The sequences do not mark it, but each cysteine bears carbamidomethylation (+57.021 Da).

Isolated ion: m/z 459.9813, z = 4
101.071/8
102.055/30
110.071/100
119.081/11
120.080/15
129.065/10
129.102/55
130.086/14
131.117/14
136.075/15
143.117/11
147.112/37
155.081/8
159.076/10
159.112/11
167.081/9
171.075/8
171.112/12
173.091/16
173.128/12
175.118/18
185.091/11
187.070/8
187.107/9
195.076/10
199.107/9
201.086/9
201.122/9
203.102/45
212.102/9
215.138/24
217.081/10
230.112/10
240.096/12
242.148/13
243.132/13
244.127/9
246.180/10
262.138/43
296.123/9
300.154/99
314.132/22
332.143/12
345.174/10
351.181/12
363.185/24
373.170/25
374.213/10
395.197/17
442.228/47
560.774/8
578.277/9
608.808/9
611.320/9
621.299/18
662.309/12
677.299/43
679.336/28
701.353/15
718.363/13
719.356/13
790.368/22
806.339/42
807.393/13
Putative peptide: TQRPQAPSVHNPSHPPS
Reliability: 0.85
Precursor error: -3.6 ppm | Backbone bonds with an ion: 6 of 16 | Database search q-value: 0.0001
Assignments: 101.071 is Imm-Q; 110.071 is Imm-H; 185.091 is y2-18; 203.102 is y2; 212.102 is b2-18; 230.112 is b2; 300.154 is y3; 578.277 is y11(2+); 608.808 is b11(2+); 611.320 is b5; 621.299 is y6

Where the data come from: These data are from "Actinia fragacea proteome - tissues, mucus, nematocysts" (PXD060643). Source species: Actinia fragacea. Sample details: extract: SDT buffer protein extract, trypsin digest. Digested with trypsin. These are HCD spectra acquired on Q Exactive HF.